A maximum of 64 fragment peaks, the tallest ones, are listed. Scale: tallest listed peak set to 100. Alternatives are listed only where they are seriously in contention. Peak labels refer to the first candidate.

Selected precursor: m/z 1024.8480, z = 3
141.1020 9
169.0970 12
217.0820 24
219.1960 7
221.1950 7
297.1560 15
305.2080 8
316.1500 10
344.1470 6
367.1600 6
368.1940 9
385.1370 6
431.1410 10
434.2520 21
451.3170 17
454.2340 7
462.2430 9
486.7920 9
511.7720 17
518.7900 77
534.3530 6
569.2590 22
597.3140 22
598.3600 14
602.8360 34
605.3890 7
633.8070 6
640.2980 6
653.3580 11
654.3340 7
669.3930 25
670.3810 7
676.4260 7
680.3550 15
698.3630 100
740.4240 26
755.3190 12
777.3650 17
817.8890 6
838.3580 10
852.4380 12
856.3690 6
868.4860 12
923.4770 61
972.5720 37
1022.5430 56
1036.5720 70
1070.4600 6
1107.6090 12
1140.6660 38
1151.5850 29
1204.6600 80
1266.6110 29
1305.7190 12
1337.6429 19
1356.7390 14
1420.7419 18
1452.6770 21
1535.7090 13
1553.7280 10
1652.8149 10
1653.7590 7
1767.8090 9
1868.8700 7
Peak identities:
451.3170: y1 +K[+304.2054]
598.3600: y2 +M[+15.9949]
669.3930: y3 +A
740.4240: y4 +A
868.4860: y5 +Q
1036.5720: y7 +PA
518.7900: y7²⁺
1107.6090: y8 +A
1204.6600: y9 +P
602.8360: y9²⁺
1305.7190: y10 +T
653.3580: y10²⁺
1420.7419: y11 +D
434.2520: b1 +[+304.2054]-E
597.3140: b2 +Y
698.3630: b3 +T
852.4380: b5 +PG
923.4770: b6 +A
1022.5430: b7 +V
1151.5850: b8 +E
1266.6110: b9 +D
1337.6429: b10 +A
1452.6770: b11 +D
1553.7280: b12 +T
1767.8090: b14 +VD
1868.8700: b15 +T
534.3530: y2-CH4SO
605.3890: y3-CH4SO
676.4260: y4-CH4SO
972.5720: y7-CH4SO
486.7920: y7-CH4SO²⁺
1140.6660: y9-CH4SO
1356.7390: y11-CH4SO
680.3550: b3-H2O
1535.7090: b12-H2O
141.1020: internal PA-CO
169.0970: internal PA
217.0820: internal DT
297.1560: internal PAQ
316.1500: internal DTV
344.1470: internal VED
368.1940: internal APAQ
431.1410: internal EDAD
569.2590: internal PGAVED
Sequence: [+304.2054]-EYTPGAVEDADTVDTPAPAQAAM[+15.9949]K[+304.2054] (confidence 99%)
Modified residues: an iTRAQ 8-plex tag on the N-terminus, oxidation on M23 and an iTRAQ 8-plex tag on K24 | Chemical formula: C118[13C]14H210N32[15N]2O47S | Calculated mass: 3071.5219 Da | Protein's organism: Phaeodactylum tricornutum | Precursor neutral mass: 3071.522 Da | Stretches of unproven order: P4-G5, P18-A19

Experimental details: Taxon: Phaeodactylum tricornutum. Sample conditions: material: cells. The peptides come from proteins digested with trypsin. Note that the instrument was LTQ Orbitrap Velos.